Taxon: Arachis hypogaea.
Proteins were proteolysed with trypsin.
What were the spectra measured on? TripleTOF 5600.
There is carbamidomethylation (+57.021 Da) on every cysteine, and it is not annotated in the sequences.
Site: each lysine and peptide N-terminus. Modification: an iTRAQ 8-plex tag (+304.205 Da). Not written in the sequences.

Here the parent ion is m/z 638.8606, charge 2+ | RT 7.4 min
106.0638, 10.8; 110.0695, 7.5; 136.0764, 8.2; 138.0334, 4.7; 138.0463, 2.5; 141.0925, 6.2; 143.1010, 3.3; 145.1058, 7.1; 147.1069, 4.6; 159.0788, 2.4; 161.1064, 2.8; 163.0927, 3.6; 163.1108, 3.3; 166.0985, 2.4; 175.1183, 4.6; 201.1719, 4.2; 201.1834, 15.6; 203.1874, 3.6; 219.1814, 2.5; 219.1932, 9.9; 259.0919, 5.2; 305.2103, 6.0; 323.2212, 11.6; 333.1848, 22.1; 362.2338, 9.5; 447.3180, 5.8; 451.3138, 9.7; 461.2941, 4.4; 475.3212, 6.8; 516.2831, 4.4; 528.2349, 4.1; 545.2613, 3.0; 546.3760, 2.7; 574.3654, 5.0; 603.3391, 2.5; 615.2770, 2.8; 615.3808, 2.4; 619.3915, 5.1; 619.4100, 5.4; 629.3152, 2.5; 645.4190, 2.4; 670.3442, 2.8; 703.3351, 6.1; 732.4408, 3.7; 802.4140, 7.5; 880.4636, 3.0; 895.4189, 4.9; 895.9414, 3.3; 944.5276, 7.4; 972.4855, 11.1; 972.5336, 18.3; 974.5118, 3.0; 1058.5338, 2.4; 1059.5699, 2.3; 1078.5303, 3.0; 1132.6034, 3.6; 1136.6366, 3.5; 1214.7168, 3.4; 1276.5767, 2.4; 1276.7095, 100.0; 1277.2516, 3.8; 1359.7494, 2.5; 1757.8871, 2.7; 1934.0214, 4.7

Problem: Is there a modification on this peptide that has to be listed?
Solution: No, none.

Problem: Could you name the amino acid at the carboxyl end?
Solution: Arginine [R].

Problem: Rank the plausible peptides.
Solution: GLVASPDGTR
Est. probability: 0.99

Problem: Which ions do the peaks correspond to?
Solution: parent at 1276.7095, y3 at 333.1848, b1 at 362.2338, y8 at 802.4140, b7 at 944.5276, b2 at 475.3212, y7 at 703.3351, cleaved tag at 305.2103, a2 at 447.3180, y1 at 175.1183, y5-NH3 at 528.2349, y5 at 545.2613, y6-NH3 at 615.2770, b4 at 645.4190

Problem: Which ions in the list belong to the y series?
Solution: y1, y3, y5, y7 and y8.

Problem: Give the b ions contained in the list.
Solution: b1, b2, b4 and b7.